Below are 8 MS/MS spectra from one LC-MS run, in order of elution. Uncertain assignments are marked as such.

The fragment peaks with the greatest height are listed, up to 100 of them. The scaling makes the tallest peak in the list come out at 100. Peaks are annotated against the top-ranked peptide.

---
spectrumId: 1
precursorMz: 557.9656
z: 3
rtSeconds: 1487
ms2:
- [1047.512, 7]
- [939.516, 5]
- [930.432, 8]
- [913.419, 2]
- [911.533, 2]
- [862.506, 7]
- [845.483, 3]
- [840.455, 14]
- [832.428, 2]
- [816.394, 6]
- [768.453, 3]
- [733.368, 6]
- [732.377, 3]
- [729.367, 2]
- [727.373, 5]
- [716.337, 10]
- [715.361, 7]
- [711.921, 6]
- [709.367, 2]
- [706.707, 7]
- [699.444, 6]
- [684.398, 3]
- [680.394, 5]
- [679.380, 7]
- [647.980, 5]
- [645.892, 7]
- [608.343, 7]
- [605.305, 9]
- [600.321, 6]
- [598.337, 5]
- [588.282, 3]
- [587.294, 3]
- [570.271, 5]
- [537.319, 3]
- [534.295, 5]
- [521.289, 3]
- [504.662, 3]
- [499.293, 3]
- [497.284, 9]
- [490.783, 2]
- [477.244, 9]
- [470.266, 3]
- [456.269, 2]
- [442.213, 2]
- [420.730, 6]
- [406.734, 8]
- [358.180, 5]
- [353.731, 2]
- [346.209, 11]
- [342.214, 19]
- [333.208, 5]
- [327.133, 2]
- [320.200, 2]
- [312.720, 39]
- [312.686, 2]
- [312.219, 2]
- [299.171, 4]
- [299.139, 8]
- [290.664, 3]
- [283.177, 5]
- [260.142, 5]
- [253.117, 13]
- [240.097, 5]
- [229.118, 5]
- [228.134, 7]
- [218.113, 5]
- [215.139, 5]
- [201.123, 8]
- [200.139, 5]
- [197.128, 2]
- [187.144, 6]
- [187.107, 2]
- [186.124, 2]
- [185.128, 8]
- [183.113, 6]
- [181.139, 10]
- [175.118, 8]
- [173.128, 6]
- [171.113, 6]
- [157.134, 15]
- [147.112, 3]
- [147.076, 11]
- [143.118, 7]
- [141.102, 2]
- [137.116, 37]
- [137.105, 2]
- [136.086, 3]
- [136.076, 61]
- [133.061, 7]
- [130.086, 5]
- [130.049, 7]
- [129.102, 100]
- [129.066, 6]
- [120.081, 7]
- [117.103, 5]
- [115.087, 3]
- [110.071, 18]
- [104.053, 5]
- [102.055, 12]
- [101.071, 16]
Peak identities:
| m/z | ion |
|---|---|
| 147.08 | y1 +Q |
| 218.11 | y2 +A |
| 346.21 | y3 +K |
| 477.24 | y4 +M |
| 605.31 | y5 +Q |
| 733.37 | y6 +Q |
| 832.43 | y7 +V |
| 497.28 | b4 |
| 598.34 | b5 +T |
| 840.46 | b7 +IE |
| 420.73 | b7 2+ |
| 939.52 | b8 +V |
| 470.27 | b8 2+ |
| 534.30 | b9 2+ +Q |
| 129.07 | y1-H2O |
| 130.05 | y1-NH3 |
| 588.28 | y5-NH3 |
| 716.34 | y6-NH3 |
| 290.66 | b5-H2O 2+ |
| 911.53 | a8 |
| 101.07 | imm. Q |
| 102.06 | imm. E |
| 104.05 | imm. M |
Top candidate: RKPDTIEVQQMKAQ (0.98)

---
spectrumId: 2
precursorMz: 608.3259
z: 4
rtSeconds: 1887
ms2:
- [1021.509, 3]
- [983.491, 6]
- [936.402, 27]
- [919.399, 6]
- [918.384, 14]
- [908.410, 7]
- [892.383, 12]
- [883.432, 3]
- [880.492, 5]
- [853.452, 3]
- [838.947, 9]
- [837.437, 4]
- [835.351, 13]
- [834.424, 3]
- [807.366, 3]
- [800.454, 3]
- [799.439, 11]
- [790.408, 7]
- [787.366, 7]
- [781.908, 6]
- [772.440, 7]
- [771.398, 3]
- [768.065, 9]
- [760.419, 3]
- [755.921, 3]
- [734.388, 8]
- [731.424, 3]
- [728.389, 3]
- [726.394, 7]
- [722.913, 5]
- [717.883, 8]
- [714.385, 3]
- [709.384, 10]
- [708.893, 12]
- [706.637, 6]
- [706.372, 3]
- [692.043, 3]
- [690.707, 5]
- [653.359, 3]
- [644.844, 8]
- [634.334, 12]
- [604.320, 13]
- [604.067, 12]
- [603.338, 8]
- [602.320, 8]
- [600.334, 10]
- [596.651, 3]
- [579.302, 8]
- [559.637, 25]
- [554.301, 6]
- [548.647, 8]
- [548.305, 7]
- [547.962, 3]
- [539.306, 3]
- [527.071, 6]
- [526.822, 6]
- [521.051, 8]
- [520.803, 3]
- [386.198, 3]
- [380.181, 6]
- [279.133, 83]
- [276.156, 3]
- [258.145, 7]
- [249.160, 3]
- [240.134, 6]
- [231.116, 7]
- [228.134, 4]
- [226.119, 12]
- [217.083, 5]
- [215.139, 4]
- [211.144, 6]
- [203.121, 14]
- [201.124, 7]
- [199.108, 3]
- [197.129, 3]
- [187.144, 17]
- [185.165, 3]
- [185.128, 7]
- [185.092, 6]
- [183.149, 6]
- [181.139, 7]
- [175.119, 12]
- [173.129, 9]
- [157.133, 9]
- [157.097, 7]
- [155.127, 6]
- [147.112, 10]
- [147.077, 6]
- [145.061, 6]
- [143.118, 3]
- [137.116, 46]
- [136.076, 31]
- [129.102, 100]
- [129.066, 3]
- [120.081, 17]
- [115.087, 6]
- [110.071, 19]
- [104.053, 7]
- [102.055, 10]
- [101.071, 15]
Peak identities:
| m/z | ion |
|---|---|
| 175.12 | y1 +R |
| 634.33 | y5 |
| 771.40 | y6 +H |
| 386.20 | y6 2+ |
| 644.84 | y10 2+ |
| 708.89 | y11 2+ +K |
| 548.65 | y13 3+ +VK |
| 653.36 | y16 3+ +AQD |
| 734.39 | y18 3+ +DQ |
| 768.07 | y19 3+ +T |
| 787.37 | b7 |
| 579.30 | y9-H2O 2+ |
| 604.07 | parent-NH3 4+ |
| 101.07 | imm. Q |
| 102.06 | imm. E |
| 104.05 | imm. M |
| 110.07 | imm. H |
| 120.08 | imm. F |
| 604.32 | parent-NH3 4+ iso1 |
Top candidate: KTDQAQDVKKIEKFHSQLMR (0.90)

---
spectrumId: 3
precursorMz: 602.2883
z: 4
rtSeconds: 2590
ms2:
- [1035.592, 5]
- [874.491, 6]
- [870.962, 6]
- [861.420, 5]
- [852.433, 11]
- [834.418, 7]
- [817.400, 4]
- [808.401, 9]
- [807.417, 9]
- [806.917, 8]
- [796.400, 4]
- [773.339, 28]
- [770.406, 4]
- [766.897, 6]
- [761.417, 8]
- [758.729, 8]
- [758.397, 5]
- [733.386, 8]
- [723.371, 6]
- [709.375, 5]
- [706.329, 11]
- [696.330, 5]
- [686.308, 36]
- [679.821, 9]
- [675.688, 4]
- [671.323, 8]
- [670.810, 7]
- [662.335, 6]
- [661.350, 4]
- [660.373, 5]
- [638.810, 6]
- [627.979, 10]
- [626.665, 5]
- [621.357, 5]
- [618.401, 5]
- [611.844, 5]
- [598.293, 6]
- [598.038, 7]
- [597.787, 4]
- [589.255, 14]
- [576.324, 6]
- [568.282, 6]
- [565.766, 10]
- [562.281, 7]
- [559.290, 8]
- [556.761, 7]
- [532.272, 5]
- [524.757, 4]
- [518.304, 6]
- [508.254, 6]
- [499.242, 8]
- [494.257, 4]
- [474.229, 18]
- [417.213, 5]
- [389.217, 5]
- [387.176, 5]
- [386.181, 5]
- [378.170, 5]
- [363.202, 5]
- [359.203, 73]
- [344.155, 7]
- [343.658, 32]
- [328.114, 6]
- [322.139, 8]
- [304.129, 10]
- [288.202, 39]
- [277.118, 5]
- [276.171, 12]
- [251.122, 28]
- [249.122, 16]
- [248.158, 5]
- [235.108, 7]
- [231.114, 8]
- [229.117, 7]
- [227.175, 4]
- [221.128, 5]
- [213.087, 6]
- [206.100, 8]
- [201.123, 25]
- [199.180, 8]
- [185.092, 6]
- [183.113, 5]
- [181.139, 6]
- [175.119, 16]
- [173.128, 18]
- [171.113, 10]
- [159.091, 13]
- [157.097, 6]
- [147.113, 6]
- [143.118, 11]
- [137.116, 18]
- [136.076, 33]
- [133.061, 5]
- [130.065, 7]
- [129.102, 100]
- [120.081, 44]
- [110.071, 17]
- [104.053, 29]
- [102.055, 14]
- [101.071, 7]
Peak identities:
| m/z | ion |
|---|---|
| 175.12 | y1 +R |
| 359.20 | y3 +PS |
| 474.23 | y4 +D |
| 589.26 | y5 +D |
| 686.31 | y6 +P |
| 343.66 | y6 2+ |
| 773.34 | y7 +S |
| 387.18 | y7 2+ |
| 524.76 | y9 2+ +FK |
| 638.81 | y11 2+ +LD |
| 696.33 | y12 2+ +D |
| 277.12 | b2 +EF |
| 852.43 | b7 |
| 508.25 | b8 2+ +Y |
| 565.77 | b9 2+ +D |
| 679.82 | b11 2+ +LD |
| 817.40 | b13 2+ +FK |
| 378.17 | y7-H2O 2+ |
| 562.28 | b4-H2O |
| 706.33 | b6-H2O |
| 834.42 | b7-H2O |
| 499.24 | b8-H2O 2+ |
| 556.76 | b9-H2O 2+ |
| 670.81 | b11-H2O 2+ |
| 808.40 | b13-H2O 2+ |
| 102.06 | a1 |
| 249.12 | a2 |
| 597.79 | parent-H2O 4+ |
| 598.04 | parent-NH3 4+ |
| 157.10 | SP-CO internal |
| 185.09 | SP internal |
| 201.12 | DL-CO internal |
| 213.09 | PD internal |
| 229.12 | DL internal |
| 276.17 | FK internal |
| 328.11 | PDD internal |
| 363.20 | FKS internal |
| 120.08 | imm. F |
| 136.08 | imm. Y |
| 598.29 | parent-NH3 4+ iso1 |
Top candidate: EFFRSGKYDLDFKSPDDPSR (0.99)

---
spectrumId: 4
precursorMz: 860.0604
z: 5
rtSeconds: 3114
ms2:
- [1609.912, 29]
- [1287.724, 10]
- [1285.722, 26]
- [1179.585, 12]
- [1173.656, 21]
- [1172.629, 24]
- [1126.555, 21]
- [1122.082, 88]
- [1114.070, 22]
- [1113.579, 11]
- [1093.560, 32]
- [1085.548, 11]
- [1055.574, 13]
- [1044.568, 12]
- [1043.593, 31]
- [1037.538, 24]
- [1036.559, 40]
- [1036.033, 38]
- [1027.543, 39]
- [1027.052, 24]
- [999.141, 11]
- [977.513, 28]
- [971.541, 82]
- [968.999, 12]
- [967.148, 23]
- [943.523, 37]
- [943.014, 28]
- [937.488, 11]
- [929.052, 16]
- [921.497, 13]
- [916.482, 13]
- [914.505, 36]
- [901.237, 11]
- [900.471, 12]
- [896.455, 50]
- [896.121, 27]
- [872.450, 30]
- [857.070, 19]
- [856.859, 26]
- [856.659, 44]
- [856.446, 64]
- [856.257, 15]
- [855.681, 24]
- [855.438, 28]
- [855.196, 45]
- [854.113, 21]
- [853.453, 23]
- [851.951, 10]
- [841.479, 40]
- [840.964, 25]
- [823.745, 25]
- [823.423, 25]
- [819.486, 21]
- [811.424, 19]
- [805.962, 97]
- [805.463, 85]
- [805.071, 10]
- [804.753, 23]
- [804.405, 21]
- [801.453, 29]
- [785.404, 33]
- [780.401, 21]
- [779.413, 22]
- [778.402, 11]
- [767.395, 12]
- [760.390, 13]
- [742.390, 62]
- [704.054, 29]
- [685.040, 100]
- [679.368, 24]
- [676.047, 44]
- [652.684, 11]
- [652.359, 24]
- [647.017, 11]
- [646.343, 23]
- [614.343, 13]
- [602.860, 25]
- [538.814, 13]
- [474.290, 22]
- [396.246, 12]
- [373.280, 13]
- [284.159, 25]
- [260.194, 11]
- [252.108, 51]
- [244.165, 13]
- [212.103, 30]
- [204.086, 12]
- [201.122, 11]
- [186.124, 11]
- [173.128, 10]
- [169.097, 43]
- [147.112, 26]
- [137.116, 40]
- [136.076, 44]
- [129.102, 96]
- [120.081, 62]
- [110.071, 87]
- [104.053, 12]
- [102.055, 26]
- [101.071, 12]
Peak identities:
| m/z | ion |
|---|---|
| 147.11 | y1 +K |
| 260.19 | y2 +L |
| 373.28 | y3 +L |
| 1043.59 | y9 |
| 1172.63 | y10 +E |
| 1285.72 | y11 +L |
| 1609.91 | y14 +PNI |
| 805.46 | y14 2+ |
| 840.96 | y15 2+ +A |
| 914.51 | y16 2+ +F |
| 943.01 | y17 2+ +G |
| 971.54 | y18 2+ +G |
| 1093.56 | y20 2+ +DE |
| 1122.08 | y21 2+ +G |
| 252.11 | b2 +HN |
| 819.49 | b7 |
| 474.29 | b8 2+ +K |
| 538.81 | b9 2+ +E |
| 602.86 | b10 2+ +K |
| 977.51 | b17 2+ |
| 1027.05 | b18 2+ +V |
| 685.04 | b18 3+ |
| 1055.57 | b19 2+ +G |
| 704.05 | b19 3+ |
| 742.39 | b20 3+ +D |
| 785.40 | b21 3+ +E |
| 804.41 | b22 3+ +G |
| 823.42 | b23 3+ +G |
| 872.45 | b24 3+ +F |
| 896.12 | b25 3+ +A |
| 129.10 | y1-H2O |
| 1027.54 | y19-NH3 2+ |
| 1113.58 | y21-NH3 2+ |
| 969.00 | b17-NH3 2+ |
| 856.26 | parent-H2O 5+ |
| 856.45 | parent-NH3 5+ |
| 169.10 | AP internal |
| 186.12 | GK internal |
| 212.10 | PN internal |
| 102.06 | imm. E |
| 110.07 | imm. H |
| 120.08 | imm. F |
| 136.08 | imm. Y |
| 805.96 | y14 2+ iso1 |
| 896.46 | b25 3+ iso1 |
| 943.52 | y17 2+ iso1 |
Top candidate: HNLKNVIKEKYGKDATNVGDEGGFAPNILENKEGLELLK via the M+1 peak (0.90)

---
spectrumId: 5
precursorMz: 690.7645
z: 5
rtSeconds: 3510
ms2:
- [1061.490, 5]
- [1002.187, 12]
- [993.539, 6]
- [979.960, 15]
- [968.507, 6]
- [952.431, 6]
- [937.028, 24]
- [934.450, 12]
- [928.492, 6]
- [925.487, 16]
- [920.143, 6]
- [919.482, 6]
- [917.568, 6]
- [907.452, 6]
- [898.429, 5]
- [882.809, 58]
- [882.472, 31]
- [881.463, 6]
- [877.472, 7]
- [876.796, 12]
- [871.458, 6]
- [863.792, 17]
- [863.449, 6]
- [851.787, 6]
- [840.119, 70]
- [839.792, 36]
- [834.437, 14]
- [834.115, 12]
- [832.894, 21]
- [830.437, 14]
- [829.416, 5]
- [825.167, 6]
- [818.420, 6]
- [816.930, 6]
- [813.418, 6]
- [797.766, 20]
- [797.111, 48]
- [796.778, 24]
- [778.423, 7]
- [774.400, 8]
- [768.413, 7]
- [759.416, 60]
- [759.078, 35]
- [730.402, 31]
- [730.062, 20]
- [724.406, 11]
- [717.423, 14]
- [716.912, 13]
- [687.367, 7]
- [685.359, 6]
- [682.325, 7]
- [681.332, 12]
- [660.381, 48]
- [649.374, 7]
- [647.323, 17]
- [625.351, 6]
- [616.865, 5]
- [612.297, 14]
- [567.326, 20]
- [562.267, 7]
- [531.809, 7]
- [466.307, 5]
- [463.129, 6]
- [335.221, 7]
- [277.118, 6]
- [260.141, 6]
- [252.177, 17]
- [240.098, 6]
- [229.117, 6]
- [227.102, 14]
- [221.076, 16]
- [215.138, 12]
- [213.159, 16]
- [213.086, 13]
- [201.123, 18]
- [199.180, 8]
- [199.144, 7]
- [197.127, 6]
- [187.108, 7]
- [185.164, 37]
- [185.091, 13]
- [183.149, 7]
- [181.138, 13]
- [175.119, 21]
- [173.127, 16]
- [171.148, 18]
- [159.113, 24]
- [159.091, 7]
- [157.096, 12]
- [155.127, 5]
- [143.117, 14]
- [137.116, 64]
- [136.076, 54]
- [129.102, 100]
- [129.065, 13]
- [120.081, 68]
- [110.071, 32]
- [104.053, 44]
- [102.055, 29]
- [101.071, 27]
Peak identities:
| m/z | ion |
|---|---|
| 175.12 | y1 +R |
| 531.81 | y9 2+ |
| 567.33 | y10 2+ +A |
| 616.87 | y11 2+ +V |
| 660.38 | y12 2+ +S |
| 716.91 | y13 2+ +L |
| 730.06 | y19 3+ |
| 759.08 | y20 3+ +S |
| 796.78 | y21 3+ +L |
| 839.79 | y22 3+ +E |
| 882.47 | y24 3+ +GA |
| 260.14 | b2 +MK |
| 1061.49 | b10 |
| 952.43 | b17 2+ |
| 101.07 | imm. Q |
| 102.06 | imm. E |
| 104.05 | imm. M |
| 136.08 | imm. Y |
| 730.40 | y19 3+ iso1 |
| 759.42 | y20 3+ iso1 |
| 797.11 | y21 3+ iso1 |
| 840.12 | y22 3+ iso1 |
| 882.81 | y24 3+ iso1 |
Top candidate: MKSVTEQGAELSNEERNLLSVAYKNVVGARR via the M+1 peak (0.90)

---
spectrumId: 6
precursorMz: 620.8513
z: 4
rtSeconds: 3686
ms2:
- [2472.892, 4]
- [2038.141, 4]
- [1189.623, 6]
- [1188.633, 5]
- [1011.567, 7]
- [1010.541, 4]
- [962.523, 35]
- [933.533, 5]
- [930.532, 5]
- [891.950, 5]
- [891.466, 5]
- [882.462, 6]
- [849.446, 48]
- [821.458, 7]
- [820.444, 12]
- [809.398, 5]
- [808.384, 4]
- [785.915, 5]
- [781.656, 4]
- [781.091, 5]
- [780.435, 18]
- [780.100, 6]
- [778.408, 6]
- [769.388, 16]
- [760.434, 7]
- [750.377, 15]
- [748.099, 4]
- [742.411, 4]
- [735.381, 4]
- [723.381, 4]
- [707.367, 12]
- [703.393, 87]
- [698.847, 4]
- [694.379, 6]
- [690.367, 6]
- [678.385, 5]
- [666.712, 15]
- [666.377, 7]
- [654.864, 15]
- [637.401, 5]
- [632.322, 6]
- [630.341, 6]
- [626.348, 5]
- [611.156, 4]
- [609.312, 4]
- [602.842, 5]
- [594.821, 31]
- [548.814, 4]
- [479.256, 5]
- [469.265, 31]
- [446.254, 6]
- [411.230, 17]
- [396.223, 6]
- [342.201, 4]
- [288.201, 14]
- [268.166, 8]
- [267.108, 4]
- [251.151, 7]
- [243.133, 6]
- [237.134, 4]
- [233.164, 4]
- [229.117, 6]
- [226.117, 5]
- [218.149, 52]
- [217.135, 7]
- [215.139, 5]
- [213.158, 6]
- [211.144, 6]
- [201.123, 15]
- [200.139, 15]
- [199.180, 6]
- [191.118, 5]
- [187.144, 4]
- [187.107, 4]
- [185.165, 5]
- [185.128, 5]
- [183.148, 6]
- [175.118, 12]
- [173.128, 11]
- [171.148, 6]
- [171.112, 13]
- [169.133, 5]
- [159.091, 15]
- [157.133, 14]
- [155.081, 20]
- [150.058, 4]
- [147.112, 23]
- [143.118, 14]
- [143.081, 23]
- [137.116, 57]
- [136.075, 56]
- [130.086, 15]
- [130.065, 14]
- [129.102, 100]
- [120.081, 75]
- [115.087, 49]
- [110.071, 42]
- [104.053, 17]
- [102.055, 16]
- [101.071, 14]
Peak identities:
| m/z | ion |
|---|---|
| 147.11 | y1 +K |
| 218.15 | y2 +A |
| 446.25 | y4 +LD |
| 632.32 | y6 +DA |
| 769.39 | y7 +H |
| 882.46 | y8 +L |
| 626.35 | y11 2+ +LQK |
| 654.86 | y12 2+ +G |
| 703.39 | y13 2+ +P |
| 469.27 | y13 3+ |
| 930.53 | y17 2+ |
| 666.38 | y18 3+ +H |
| 742.41 | y20 3+ +EV |
| 780.10 | y21 3+ +I |
| 143.08 | b2 +AA |
| 750.38 | b7 |
| 849.45 | b8 +V |
| 962.52 | b9 +L |
| 129.10 | y1-H2O |
| 130.09 | y1-NH3 |
| 200.14 | y2-H2O |
| 201.12 | y2-NH3 |
| 694.38 | y13-H2O 2+ |
| 115.09 | a2 |
| 268.17 | LPG internal |
| 342.20 | IEV internal |
| 396.22 | PGLQ internal |
| 637.40 | PGLQKL internal |
| 101.07 | imm. Q |
| 102.06 | imm. E |
| 110.07 | imm. H |
| 666.71 | y18 3+ iso1 |
Top candidate: AAIEVHEVLLPGLQKLHDALDAK (0.99)

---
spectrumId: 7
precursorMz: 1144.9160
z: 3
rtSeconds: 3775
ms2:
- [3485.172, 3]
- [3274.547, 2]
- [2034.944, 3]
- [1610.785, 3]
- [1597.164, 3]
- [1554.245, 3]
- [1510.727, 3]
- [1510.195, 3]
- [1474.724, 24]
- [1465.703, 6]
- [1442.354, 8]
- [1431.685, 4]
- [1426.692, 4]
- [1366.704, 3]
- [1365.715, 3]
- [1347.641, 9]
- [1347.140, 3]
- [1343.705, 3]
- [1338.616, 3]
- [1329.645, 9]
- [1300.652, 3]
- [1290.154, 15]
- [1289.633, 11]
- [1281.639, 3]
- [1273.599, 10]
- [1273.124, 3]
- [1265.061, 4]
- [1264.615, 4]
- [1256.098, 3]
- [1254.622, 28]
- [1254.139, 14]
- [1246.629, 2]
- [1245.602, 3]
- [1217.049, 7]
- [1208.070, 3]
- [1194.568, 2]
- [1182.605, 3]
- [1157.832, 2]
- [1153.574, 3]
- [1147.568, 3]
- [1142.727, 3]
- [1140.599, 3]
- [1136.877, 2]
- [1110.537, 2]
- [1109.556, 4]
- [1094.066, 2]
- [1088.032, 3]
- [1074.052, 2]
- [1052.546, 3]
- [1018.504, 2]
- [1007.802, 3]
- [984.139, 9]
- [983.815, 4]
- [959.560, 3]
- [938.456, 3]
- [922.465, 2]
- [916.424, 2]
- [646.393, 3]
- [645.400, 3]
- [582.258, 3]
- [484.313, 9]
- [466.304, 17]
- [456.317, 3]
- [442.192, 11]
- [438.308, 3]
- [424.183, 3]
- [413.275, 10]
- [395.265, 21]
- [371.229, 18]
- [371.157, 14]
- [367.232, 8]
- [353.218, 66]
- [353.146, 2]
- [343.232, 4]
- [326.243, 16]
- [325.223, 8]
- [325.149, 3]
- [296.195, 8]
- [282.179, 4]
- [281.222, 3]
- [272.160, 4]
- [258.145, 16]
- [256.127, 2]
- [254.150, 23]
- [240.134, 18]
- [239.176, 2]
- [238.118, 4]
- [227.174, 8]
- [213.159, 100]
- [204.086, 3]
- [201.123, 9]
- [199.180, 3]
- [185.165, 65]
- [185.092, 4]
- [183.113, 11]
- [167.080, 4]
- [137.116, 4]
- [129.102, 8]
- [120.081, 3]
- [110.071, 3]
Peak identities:
| m/z | ion |
|---|---|
| 645.40 | y6 |
| 959.56 | y9 +NSL |
| 1365.72 | y12 +KYD |
| 1254.62 | y22 2+ |
| 1290.15 | y23 2+ +A |
| 1347.64 | y24 2+ +D |
| 1426.69 | y26 2+ +SA |
| 1510.73 | y28 2+ +AP |
| 1554.25 | y29 2+ +S |
| 1610.79 | y30 2+ +I |
| 213.16 | b2 +VI |
| 326.24 | b3 +I |
| 413.28 | b4 +S |
| 484.31 | b5 +A |
| 1153.57 | b12 |
| 1300.65 | b13 +F |
| 371.23 | y7-NH3 2+ |
| 1245.60 | y22-H2O 2+ |
| 1281.64 | y23-NH3 2+ |
| 395.27 | b4-H2O |
| 466.30 | b5-H2O |
| 185.17 | a2 |
| 456.32 | a5 |
| 167.08 | PS-H2O internal |
| 183.11 | IS-H2O internal |
| 185.09 | PS internal |
| 199.18 | II-CO internal |
| 201.12 | IS internal |
| 227.17 | II internal |
| 238.12 | SAP-H2O internal |
| 240.13 | EK-H2O internal |
| 254.15 | ISA-H2O internal |
| 256.13 | SAP internal |
| 258.15 | EK internal |
| 272.16 | ISA internal |
| 371.16 | PSAD internal |
| 442.19 | PSADA internal |
| 110.07 | imm. H |
| 120.08 | imm. F |
Top candidate: VIISAPSADAPMFVMGVN(+0.98)HEKYDNSLKIISNA (0.75); VIISAPSADAPMFVMGVNHEKYDN(+0.98)SLKIISNA (0.05); VIISAPSADAPMFVMGVNHEKYDNSLKIISNA via the M+1 peak (0.05)

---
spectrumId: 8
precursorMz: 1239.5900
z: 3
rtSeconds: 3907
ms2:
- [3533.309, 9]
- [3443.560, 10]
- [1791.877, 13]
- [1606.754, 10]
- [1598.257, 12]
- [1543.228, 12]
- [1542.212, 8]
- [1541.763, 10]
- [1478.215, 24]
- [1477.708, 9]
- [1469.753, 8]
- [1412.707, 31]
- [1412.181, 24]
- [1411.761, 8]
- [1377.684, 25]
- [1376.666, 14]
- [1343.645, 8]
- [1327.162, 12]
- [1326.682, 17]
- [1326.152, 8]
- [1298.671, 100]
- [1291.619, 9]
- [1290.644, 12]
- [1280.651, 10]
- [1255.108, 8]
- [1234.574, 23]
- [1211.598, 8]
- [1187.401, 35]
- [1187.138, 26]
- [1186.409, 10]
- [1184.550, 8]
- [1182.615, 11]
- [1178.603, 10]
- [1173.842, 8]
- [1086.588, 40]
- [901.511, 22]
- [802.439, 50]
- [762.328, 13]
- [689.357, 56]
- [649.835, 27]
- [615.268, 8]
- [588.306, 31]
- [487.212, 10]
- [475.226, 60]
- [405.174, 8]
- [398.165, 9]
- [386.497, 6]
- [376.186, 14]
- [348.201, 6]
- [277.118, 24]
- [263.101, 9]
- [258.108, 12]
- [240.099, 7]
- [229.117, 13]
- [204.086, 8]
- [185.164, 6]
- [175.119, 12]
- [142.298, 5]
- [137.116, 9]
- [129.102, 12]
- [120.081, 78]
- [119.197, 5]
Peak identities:
| m/z | ion |
|---|---|
| 175.12 | y1 +R |
| 475.23 | y4 +GNE |
| 588.31 | y5 +I |
| 689.36 | y6 +T |
| 802.44 | y7 +I |
| 901.51 | y8 +V |
| 1086.59 | y10 +GQ |
| 1298.67 | y12 +PD |
| 649.84 | y12 2+ |
| 1411.76 | y13 +L |
| 1211.60 | y22 2+ |
| 1255.11 | y23 2+ +S |
| 1290.64 | y24 2+ +A |
| 1326.15 | y25 2+ +A |
| 1376.67 | y26 2+ +T |
| 1412.18 | y27 2+ +A |
| 1477.71 | y28 2+ +M |
| 229.12 | b2 +LD |
| 376.19 | b3 +F |
| 762.33 | b6 +EQE |
| 1280.65 | y12-H2O |
| 487.21 | b4-H2O |
| 615.27 | b5-H2O |
| 240.10 | EQ-H2O internal |
| 258.11 | EQ internal |
| 263.10 | DF internal |
| 277.12 | FE internal |
| 398.17 | PDGQ internal |
| 405.17 | FEQ internal |
| 120.08 | imm. F |
| 1478.22 | y28 2+ iso1 |
Top candidate: LDFEQEMATAASSSSLEKSYELPDGQVITIGNER via the M+1 peak (0.90)

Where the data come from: Sample: Homo sapiens. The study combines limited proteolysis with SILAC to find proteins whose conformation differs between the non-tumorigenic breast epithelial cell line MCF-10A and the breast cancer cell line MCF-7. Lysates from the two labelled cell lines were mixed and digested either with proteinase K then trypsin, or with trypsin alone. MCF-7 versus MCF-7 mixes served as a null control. Recorded for this sample: material: cell lysate; method: SILAC, Q Exactive; silac pair: MCF-10A vs MCF-7. The experiment used HCD for fragmentation.